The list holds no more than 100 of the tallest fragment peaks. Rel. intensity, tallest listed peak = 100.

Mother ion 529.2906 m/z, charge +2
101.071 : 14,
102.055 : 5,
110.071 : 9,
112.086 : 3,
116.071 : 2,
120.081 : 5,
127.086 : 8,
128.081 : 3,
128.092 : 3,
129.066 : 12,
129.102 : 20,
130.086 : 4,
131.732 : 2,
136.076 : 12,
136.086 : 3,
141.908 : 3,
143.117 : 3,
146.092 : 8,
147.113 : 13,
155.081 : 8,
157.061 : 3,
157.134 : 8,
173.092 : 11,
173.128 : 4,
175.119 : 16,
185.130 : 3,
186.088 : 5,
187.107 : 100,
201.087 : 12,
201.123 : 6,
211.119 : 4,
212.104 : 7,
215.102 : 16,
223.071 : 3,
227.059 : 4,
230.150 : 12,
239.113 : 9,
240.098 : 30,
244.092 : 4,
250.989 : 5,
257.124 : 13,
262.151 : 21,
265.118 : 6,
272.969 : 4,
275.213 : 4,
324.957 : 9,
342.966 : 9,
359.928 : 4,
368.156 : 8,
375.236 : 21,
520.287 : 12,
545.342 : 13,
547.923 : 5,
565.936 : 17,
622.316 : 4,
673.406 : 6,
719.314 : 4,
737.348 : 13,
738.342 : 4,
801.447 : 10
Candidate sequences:
1. QQQQGIISR	high
Mods: none
Formula: C43H76N16O15
Monoisotopic mass: 1056.5676 Da
Matched intensity: 30%
Bonds covered: 6 of 8
Neutral mass: 1056.567 Da
Peak identities: 101.071 [a1] | 112.086 [immonium R-NH3] | 175.119 [y1] | 239.113 [b2-H2O] | 240.098 [b2-NH3] | 257.124 [b2] | 262.151 [y2] | 368.156 [b3-NH3] | 375.236 [y3] | 520.287 [p-H2O^2] | 545.342 [y5] | 673.406 [y6] | 801.447 [y7]

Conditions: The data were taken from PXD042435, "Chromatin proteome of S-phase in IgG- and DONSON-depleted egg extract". The sample was taken from Xenopus laevis. Digestion protease: trypsin. Source instrument: Orbitrap Fusion Lumos.